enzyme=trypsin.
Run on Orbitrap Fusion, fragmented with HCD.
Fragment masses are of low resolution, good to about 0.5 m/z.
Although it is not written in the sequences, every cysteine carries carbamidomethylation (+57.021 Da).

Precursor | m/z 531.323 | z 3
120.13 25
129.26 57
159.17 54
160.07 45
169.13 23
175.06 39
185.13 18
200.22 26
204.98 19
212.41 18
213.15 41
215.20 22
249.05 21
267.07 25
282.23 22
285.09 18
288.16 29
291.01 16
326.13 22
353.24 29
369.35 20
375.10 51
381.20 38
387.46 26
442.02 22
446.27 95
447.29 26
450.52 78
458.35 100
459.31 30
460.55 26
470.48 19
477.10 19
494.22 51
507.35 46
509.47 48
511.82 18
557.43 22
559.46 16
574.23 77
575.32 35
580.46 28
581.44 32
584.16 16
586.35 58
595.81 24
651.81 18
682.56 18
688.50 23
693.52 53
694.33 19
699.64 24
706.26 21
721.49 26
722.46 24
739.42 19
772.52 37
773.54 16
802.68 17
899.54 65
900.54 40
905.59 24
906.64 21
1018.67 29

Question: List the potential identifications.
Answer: {"AKPALVLPDLQAISR": "99%"}

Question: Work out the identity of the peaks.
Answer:
m/z 175.06: y1+
m/z 375.10: y3+
m/z 446.27: y4+
m/z 574.23: y5+
m/z 899.54: y8+
m/z 450.52: y8++
m/z 200.22: b2+
m/z 580.46: b6+
m/z 291.01: b6++
m/z 693.52: b7+
m/z 905.59: b9+
m/z 1018.67: b10+
m/z 447.29: y4+ iso1
m/z 575.32: y5+ iso1
m/z 694.33: b7+ iso1
m/z 900.54: y8+ iso1

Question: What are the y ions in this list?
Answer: y1, y3, y4, y5 and y8.

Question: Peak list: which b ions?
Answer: b2, b6, b7, b9 and b10.

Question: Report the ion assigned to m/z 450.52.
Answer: The annotation at m/z 450.52 is y8++, which stands for the last 8 residues (PDLQAISR), charge 2+.